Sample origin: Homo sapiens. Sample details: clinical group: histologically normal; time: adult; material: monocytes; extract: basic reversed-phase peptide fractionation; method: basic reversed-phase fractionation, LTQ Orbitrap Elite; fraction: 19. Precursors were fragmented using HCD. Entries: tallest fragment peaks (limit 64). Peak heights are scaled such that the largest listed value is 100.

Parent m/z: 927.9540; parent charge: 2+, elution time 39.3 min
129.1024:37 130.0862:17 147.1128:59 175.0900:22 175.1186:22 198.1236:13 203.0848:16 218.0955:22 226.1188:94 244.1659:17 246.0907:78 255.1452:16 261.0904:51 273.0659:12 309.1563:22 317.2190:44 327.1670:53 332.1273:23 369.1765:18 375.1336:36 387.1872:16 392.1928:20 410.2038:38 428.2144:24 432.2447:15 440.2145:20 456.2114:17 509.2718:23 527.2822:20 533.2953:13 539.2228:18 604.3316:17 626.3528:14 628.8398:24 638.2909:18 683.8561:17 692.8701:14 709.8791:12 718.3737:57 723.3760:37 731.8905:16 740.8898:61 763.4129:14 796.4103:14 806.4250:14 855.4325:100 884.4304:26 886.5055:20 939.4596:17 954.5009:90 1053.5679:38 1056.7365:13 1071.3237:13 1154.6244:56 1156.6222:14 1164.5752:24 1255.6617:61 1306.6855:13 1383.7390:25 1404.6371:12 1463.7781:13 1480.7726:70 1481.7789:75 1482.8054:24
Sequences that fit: {"[+43.0058]-AMEPQTTVVHNATDGIK": "99%"}
Calculated monoisotopic mass: 1853.8942 Da
Explained intensity: 70%
Bond coverage: 14 of 16
Organism: Homo sapiens
Residues whose order the peaks leave open: A1-M2, G15-I16
Ion assignments: 147.11 y1+ +K, 317.22 y3+ +GI, 432.24 y4+ +D, 533.30 y5+ +T, 604.33 y6+ +A, 718.37 y7+ +N, 855.43 y8+ +H, 428.21 y8++, 954.50 y9+ +V, 1053.57 y10+ +V, 527.28 y10++, 1154.62 y11+ +T, 1255.66 y12+ +T, 1383.74 y13+ +Q, 1480.77 y14+ +P, 740.89 y14++, 246.09 b2+ +[+43.0058]-AM, 375.13 b3+ +E, 129.10 y1-H2O+, 130.09 y1-NH3+, 683.86 y13-NH3++, 731.89 y14-H2O++, 796.41 y15-H2O++, 218.10 a2+, 198.12 PQ-CO internal, 226.12 PQ internal, 261.09 ME internal, 309.16 PQT-H2O internal, 327.17 PQT internal, 387.19 TDGI internal, 456.21 EPQT internal, 626.35 PQTTVV internal, 1481.78 y14+ isotope